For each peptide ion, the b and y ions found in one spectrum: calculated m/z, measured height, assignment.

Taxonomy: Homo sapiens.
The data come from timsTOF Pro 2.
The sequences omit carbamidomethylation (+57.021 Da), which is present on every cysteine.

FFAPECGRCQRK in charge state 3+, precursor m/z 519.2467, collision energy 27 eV
595.78 / 100 "y9++"; 631.30 / 45 "y10++"; 295.14 / 36 "b2"; 704.83 / 34 "y11++"; 547.25 / 27 "y8++";
482.73 / 26 "y7++"; 591.30 / 22 "y4"; 366.18 / 20 "b3"

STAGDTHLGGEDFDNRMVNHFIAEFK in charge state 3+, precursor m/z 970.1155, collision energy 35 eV
294.18 / 100 "y2"; 1308.08 / 87 "b24++"; 670.28 / 82 "b7"; 753.39 / 78 "y12++"; 1063.49 / 78 "y18++";
1239.09 / 77 "y21++"; 1381.62 / 77 "b25++"; 783.36 / 70 "b8"; 494.26 / 56 "y4"; 1026.45 / 52 "b11";
1120.03 / 50 "y19++"; 1141.48 / 49 "b12"; 754.41 / 43 "y6"; 884.44 / 29 "y14++"; 1009.44 / 7 "b19++"

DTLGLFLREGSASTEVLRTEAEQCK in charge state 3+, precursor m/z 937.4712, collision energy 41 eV
307.14 / 100 "y2"; 1088.57 / 99 "b20++"; 775.88 / 96 "y13++"; 1252.64 / 91 "b23++"; 1189.62 / 80 "b11";
916.53 / 78 "b8"; 1188.61 / 70 "b22++"; 564.24 / 62 "y4"; 865.37 / 56 "y7"; 1233.63 / 49 "y10";
1134.56 / 46 "y9"; 1124.08 / 9 "b21++"

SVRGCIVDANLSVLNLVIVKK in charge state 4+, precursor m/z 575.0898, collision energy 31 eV
673.35 / 100 "b6"; 560.26 / 93 "b5"; 763.47 / 45 "y14++"; 556.87 / 39 "y10++"; 926.64 / 32 "y8";
444.22 / 19 "b8++"; 799.92 / 19 "b15++"; 1072.52 / 19 "b10"; 613.42 / 18 "y11++"; 1112.74 / 18 "y10";
536.76 / 18 "b10++"; 705.96 / 17 "y13++"; 813.56 / 17 "y7"; 487.36 / 17 "y4"; 463.82 / 17 "y8++";
772.41 / 17 "b7"; 280.63 / 16 "b5++"; 343.21 / 16 "b3"; 1025.71 / 16 "y9"; 479.74 / 16 "b9++";
699.51 / 15 "y6"; 670.44 / 14 "y12++"; 407.28 / 14 "y7++"; 593.31 / 12 "b11++"; 275.21 / 12 "y2";
586.43 / 12 "y5"; 337.18 / 11 "b6++"; 949.56 / 11 "y17++"; 813.00 / 11 "y15++"; 374.28 / 10 "y3";
1225.82 / 9 "y11"; 887.44 / 8 "b8"; 400.23 / 7 "b4"; 958.48 / 7 "b9"; 1272.64 / 7 "b12";
1185.60 / 6 "b11"; 636.82 / 4 "b12++"; 350.26 / 4 "y6++"; 386.71 / 2 "b7++"

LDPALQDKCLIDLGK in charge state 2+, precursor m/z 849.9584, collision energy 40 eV
432.25 / 100 "y4"; 1061.57 / 92 "y9"; 1189.62 / 91 "y10"; 545.33 / 82 "y5"; 1154.59 / 82 "b10";
658.41 / 73 "y6"; 881.47 / 73 "b8"; 1382.70 / 67 "b12"; 1267.67 / 66 "b11"; 946.54 / 52 "y8";
818.44 / 47 "y7"; 510.29 / 39 "b5"; 638.35 / 24 "b6"; 1552.80 / 16 "b14"; 1495.78 / 10 "b13"